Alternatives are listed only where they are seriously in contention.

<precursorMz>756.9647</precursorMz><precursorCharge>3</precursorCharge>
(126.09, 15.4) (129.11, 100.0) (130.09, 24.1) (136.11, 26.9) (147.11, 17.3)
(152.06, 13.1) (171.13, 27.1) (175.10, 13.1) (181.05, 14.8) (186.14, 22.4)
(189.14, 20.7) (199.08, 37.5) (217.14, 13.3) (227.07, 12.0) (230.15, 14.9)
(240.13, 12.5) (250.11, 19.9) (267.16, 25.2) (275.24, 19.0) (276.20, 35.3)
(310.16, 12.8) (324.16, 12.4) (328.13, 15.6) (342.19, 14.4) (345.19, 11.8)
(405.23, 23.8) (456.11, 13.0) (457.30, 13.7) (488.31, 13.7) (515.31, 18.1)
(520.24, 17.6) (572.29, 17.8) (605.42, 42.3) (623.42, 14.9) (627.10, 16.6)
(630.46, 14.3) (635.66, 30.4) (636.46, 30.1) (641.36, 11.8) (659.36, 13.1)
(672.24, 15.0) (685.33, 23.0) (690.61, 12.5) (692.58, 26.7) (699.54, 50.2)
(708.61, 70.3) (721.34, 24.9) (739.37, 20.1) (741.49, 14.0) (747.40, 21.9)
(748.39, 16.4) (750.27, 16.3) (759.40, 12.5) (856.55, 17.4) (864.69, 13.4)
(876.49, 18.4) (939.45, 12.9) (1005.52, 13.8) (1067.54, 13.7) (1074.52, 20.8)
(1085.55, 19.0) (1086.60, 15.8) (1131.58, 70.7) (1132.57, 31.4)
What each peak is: y1 at 147.11; y2 at 275.24; y7 at 856.55; y10++ at 641.36; b2 at 217.14; b18+++ at 708.61; y1-H2O at 129.11; y4-H3PO4 at 457.30; y5-H3PO4 at 572.29; y13-H3PO4++ at 741.49; b2-H2O at 199.08; b3-H2O at 328.13; b6-H2O at 672.24; a2 at 189.14
Peptide call: ESEDNDLGKES[Phospho]EGEDS[Phospho]LKK
How sure: good, 90%
Mods: phosphorylation on S11 and phosphorylation on S16
Elemental formula: C84H139N23O46P2
Calculated mass: 2267.8720 Da
Precursor mass error: +0.1 ppm
Backbone bonds with an ion: 5 of 18

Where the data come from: The sample analysed here came from Mus musculus. Spectra from Orbitrap Fusion Lumos. MS2 resolution: low (0.5 m/z tolerance).